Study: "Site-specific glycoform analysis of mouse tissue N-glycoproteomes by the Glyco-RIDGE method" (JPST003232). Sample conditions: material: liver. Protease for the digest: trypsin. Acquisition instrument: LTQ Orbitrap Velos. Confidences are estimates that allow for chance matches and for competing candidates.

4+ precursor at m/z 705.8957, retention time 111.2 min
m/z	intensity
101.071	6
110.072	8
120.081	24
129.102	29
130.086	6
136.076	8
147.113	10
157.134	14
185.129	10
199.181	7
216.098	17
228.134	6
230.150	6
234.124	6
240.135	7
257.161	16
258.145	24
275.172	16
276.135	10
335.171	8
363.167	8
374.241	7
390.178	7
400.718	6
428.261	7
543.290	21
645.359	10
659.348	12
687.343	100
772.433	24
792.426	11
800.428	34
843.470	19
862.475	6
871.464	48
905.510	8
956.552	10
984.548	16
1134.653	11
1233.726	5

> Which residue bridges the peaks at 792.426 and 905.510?
It works out to 113.084, which fits leucine or isoleucine (L/I) (residue mass 113.084).

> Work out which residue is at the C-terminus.
K = lysine.

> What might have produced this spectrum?
RTAVDSGIALLTNFQVTKLFAEAVQK [0.99]

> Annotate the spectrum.
imm Q 101.071
imm F 120.081
y1-H2O 129.102
y1-NH3 130.086
y1 147.113
IA-CO internal 157.134
IA internal 185.129
TN internal 216.098
QV internal 228.134
TK internal 230.150
y2-H2O 257.161
y2-NH3 258.145
y2 275.172
FQ internal 276.135
b7-H2O(2+) 335.171
TNF internal 363.167
y3 374.241
NFQ internal 390.178
b8(2+) 400.718
b4 428.261
b5 543.290
y6 645.359
a7 659.348
b7 687.343
a8 772.433
y7 792.426
b8 800.428
a9 843.470
y15(2+) 862.475
b9 871.464
y8 905.510
a10 956.552
b10 984.548
y10 1134.653
y11 1233.726

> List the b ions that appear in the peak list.
b4, b5, b7, b8, b9 and b10.